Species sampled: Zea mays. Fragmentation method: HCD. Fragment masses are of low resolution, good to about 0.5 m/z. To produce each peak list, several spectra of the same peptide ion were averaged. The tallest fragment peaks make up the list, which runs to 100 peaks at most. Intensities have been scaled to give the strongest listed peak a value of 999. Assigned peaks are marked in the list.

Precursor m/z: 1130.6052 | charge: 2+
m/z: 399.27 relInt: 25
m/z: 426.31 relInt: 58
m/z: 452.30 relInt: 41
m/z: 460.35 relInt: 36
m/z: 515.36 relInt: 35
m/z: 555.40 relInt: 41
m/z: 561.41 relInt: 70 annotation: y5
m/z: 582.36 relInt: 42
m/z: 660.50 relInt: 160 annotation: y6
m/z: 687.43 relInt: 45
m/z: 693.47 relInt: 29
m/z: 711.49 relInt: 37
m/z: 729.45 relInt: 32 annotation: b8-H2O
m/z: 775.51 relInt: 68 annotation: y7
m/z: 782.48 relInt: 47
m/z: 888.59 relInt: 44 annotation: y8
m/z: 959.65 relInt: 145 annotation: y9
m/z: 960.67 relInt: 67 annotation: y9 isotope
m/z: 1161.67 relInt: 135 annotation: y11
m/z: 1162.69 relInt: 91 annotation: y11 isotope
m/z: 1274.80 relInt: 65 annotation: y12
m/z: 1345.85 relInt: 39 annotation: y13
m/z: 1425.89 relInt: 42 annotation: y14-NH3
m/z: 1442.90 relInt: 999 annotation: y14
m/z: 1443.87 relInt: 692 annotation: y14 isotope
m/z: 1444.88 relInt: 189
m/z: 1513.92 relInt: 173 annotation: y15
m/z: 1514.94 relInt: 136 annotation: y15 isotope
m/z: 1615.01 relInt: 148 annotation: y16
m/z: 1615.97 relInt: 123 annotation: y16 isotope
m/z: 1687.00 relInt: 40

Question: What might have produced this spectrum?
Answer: LSLSSSATAPALSDAIDVTLTAR, 0.99

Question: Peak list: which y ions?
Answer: y5, y6, y7, y8, y9, y11, y12, y13, y14, y15 and y16.